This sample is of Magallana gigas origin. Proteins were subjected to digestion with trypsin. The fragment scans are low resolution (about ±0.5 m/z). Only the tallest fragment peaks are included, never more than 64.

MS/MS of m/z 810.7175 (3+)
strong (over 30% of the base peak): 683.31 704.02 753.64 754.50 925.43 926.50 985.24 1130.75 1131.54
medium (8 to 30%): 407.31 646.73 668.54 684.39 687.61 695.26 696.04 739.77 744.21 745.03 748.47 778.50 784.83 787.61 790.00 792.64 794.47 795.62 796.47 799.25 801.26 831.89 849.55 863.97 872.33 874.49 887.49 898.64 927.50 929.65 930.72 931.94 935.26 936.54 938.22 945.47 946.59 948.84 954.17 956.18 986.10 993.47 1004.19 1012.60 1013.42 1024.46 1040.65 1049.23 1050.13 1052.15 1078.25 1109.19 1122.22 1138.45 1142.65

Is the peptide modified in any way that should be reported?
No, there is none to report.

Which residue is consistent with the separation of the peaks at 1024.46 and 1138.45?
Difference 113.99, in line with asparagine (N) (residue mass 114.04).

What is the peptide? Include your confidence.
AVYQGNLHDYMNVLEYLMEK, firm

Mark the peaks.
ion	m/z
y_3	407.31
b_11^2	646.73
y_5	683.31
y_5 13C	684.39
b_12^2	704.02
b_13^2	753.64
b_15^2	874.49
y_7	925.43
y_7 13C	926.50
b_16^2	956.18
y_16^2	985.24
b_17^2	1012.60
y_8	1024.46
y_17^2	1049.23
b_18^2	1078.25
y_18^2	1130.75
y_9	1138.45
b_19^2	1142.65